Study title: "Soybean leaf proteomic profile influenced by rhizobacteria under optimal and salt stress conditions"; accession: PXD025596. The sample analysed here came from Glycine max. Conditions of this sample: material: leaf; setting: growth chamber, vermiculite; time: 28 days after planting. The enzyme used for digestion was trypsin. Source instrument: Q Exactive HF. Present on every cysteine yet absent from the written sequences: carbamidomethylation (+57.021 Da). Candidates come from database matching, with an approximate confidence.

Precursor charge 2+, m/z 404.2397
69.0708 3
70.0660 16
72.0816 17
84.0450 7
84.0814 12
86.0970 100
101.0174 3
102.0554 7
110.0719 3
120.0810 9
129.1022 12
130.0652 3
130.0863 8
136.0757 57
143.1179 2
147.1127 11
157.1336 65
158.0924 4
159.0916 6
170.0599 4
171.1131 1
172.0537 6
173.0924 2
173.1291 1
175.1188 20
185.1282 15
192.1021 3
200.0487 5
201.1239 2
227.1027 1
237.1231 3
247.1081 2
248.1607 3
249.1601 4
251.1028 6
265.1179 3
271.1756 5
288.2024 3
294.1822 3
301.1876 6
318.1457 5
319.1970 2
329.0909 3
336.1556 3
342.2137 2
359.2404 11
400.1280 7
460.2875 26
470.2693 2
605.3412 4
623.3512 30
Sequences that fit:
#1 ALYTAIR (prob. 98%)
Mods: none; Chemical formula: C37H62N10O10; Theoretical neutral mass: 806.4650 Da; Mass error: -0.2 ppm; Bond coverage: 5 of 6; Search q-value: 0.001; Residues whose order the peaks leave open: A1-L2
Assigned peaks: 86.10 Imm-L/I; 136.08 Imm-Y; 157.13 a2; 158.09 y1-NH3; 173.09 internal TA; 175.12 y1; 185.13 b2; 237.12 internal YT-CO; 247.11 internal YT-H2O; 265.12 internal YT; 271.18 y2-NH3; 288.20 y2; 318.15 internal YTA-H2O; 336.16 internal YTA; 342.21 y3-NH3; 359.24 y3; 460.29 y4; 605.34 y5-H2O; 623.35 y5